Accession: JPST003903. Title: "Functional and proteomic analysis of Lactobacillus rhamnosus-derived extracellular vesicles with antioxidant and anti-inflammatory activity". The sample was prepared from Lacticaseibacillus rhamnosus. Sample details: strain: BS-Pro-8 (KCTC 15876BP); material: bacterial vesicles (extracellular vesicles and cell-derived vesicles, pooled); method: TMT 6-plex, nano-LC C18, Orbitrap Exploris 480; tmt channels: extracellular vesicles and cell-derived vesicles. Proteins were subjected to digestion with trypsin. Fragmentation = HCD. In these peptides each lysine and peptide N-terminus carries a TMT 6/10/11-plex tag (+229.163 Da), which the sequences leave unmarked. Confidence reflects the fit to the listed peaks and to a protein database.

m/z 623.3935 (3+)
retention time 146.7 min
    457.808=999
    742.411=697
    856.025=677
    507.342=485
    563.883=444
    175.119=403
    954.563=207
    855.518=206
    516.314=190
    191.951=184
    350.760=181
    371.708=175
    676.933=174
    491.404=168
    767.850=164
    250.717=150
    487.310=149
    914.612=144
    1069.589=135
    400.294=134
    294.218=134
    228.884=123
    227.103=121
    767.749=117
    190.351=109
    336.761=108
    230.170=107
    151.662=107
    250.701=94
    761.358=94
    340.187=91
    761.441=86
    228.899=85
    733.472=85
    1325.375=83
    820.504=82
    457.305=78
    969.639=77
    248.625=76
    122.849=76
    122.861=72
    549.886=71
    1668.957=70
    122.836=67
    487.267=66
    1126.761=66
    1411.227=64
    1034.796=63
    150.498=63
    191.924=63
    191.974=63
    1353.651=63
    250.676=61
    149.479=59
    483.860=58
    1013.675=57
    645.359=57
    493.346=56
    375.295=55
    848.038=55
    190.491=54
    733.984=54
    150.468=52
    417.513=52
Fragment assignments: 175.119 is y1 +R | 516.314 is y4 +LVE | 645.359 is y5 +E | 742.411 is y6 +P | 371.708 is y6(2+) | 954.563 is y8 +VI | 1069.589 is y9 +D | 294.218 is b1(2+) +K | 350.760 is b2(2+) +I | 400.294 is b3(2+) +V | 914.612 is b4 +D | 457.808 is b4(2+) | 1013.675 is b5 +V | 507.342 is b5(2+) | 1126.761 is b6 +I | 563.883 is b6(2+) | 676.933 is b8(2+) +PE | 733.472 is b9(2+) +L | 227.103 is int. PE | 340.187 is int. IPE | 230.170 is whole tag
Best candidate: KIVDVIPELVER (0.99)
Modifications: only the fixed ones
Chemical formula: C80[13C]8H152N18[15N]2O23
Calculated mass: 1867.1548 Da
Mass error: +2.1 ppm
Backbone bonds with an ion: 10 of 11
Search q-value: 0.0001
Precursor neutral mass: 1867.159 Da